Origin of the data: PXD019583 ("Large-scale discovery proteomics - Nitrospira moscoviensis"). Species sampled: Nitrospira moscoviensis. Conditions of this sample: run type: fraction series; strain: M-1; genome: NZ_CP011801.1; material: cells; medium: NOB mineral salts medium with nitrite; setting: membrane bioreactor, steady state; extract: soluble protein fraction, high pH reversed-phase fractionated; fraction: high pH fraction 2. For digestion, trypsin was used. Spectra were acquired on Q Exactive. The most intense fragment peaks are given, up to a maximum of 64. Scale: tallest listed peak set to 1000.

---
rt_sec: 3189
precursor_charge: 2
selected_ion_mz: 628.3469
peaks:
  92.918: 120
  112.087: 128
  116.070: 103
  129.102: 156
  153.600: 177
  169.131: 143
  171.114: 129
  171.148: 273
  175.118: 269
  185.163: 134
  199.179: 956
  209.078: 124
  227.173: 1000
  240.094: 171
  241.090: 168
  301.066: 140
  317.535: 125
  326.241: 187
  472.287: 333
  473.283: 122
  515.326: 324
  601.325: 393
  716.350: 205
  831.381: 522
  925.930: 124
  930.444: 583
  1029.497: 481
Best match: ILVVDDEPSIR
Match probability: 99%
Mods: none; Formula: C55H94N14O19; Theoretical neutral mass: 1254.6820 Da; Mass error: -2.2 ppm; Bonds covered: 7 of 10; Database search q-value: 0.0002; Protein: Putative transcriptional regulator ycf27 (NITMOv2_0301, A0A0K2G794)
Fragment ions: {"112.087": "immonium R-NH3", "175.118": "y1", "199.179": "a2", "227.173": "b2", "326.241": "b3", "472.287": "y4", "601.325": "y5", "716.350": "y6", "831.381": "y7", "930.444": "y8"}